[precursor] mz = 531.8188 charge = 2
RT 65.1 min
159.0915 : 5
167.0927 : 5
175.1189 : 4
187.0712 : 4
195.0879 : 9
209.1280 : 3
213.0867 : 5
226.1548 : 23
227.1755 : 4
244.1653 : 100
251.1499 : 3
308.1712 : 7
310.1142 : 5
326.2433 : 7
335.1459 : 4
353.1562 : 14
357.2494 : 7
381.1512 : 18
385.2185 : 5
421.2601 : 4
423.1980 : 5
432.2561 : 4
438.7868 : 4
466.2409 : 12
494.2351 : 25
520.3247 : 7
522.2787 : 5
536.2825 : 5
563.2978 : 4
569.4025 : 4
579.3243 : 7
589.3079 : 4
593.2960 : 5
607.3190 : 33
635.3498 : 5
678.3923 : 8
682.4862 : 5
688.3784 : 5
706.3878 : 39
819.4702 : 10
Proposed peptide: ADGHLLVIPK
Probability: 0.99
Mods: none; Error: -0.3 ppm; Backbone bonds with an ion: 6 of 9; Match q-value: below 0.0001; Protein match: HIT family protein (SPO1386, Q5LTM7); Protein's organism: Ruegeria pomeroyi; Measured neutral mass: 1061.623 Da; Residues the ladder does not order: A1-D2, G3-H4, P9-K10
Peaks accounted for:
mz,ion
244.1653,y2+
706.3878,b7+
607.3190,b6+
494.2351,b5+
226.1548,y2-H2O+
381.1512,b4+
353.1562,a4+
466.2409,a5+
819.4702,b8+
195.0879,int GH
678.3923,a7+
308.1712,int GHL
579.3243,a6+
326.2433,int LLV
357.2494,y3+
682.4862,y6+
167.0927,int GH-CO
688.3784,b7-H2O+
423.1980,int DGHL
310.1142,int DGH
227.1755,int LL
589.3079,b6-H2O+
438.7868,y8++
569.4025,y5+
187.0712,b2+
251.1499,int HL

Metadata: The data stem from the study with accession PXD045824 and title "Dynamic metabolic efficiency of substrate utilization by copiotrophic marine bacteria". The study's record names Alteromonas macleodii and Ruegeria pomeroyi DSS-3. Conditions of this sample: strain: DSS-3; material: cells; medium: glucose + acetate. The protease here was trypsin. Acquired on Orbitrap Fusion.